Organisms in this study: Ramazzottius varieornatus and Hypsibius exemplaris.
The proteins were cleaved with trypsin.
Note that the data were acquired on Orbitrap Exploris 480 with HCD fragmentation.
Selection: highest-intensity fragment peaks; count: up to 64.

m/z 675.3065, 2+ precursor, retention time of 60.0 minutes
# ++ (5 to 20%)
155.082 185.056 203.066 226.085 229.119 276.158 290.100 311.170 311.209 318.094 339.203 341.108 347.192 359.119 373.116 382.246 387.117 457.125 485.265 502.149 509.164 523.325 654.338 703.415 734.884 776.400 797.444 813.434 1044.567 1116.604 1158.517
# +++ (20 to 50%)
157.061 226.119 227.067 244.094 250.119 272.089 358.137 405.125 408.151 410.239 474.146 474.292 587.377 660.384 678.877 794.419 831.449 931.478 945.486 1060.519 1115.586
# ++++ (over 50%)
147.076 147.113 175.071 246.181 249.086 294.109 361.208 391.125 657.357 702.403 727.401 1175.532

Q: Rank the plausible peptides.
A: SSDDNEDLIDVK [99%]

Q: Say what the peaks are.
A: a2+ (147.076), y1+ (147.113), b2-H2O+ (157.061), b2+ (175.071), int. SD-H2O (185.056), int. SD (203.066), int. DL (229.119), int. NE (244.094), y2+ (246.181), b3-H2O+ (272.089), b3+ (290.100), int. SDD (318.094), int. DNE-H2O (341.108), int. DNE (359.119), y3+ (361.208), b4-H2O+ (387.117), b4+ (405.125), int. DDNE (474.146), y4+ (474.292), y5+ (587.377), y6+ (702.403), y7-H2O+ (813.434), y7+ (831.449), y8+ (945.486), y9+ (1060.519), y10-NH3+ (1158.517), y10+ (1175.532)

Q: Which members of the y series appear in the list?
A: y1, y2, y3, y4, y5, y6, y7, y8, y9 and y10.